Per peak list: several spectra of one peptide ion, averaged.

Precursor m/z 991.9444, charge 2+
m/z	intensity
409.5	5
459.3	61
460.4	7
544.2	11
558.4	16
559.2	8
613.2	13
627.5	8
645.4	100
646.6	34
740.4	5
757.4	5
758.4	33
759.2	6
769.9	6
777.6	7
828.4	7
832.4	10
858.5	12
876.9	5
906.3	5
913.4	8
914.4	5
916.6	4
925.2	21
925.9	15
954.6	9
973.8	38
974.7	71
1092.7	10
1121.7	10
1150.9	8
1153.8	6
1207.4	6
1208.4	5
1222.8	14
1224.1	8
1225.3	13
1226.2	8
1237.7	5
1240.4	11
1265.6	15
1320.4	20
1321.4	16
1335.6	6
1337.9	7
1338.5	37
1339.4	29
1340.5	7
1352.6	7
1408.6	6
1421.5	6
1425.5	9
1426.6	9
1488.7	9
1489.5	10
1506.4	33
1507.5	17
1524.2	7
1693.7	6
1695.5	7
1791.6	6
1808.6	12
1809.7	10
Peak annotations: 459.3 [y4] | 460.4 [y4 iso1] | 544.2 [b5] | 558.4 [y5] | 559.2 [y5 iso1] | 613.2 [b6-18] | 645.4 [y6] | 646.6 [y6 iso1] | 740.4 [y7-18] | 757.4 [b8-18] | 758.4 [y7] | 759.2 [y7 iso1] | 828.4 [y16^2+] | 954.6 [y9] | 1121.7 [y10] | 1207.4 [b12-18] | 1225.3 [b12] | 1226.2 [b12 iso1] | 1240.4 [b13-98] | 1265.6 [y12] | 1320.4 [b13-18] | 1321.4 [b13-18 iso1] | 1335.6 [y13-17] | 1338.5 [b13] | 1339.4 [b13 iso1] | 1352.6 [y13] | 1408.6 [b14-17] | 1425.5 [b14] | 1695.5 [b17] | 1791.6 [b18-17] | 1808.6 [b18] | 1809.7 [b18 iso1]
Plausible peptides: {"[Acetyl]-GDNNTSSGSS[Phospho]PVLSVGNIR": 0.80, "[Acetyl]-GDNNTSSGS[Phospho]SPVLSVGNIR": 0.15}

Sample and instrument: Taxonomy: Plasmodium falciparum. Spectra were acquired by CID fragmentation. Low-resolution MS/MS; allow 0.5 m/z on fragment masses.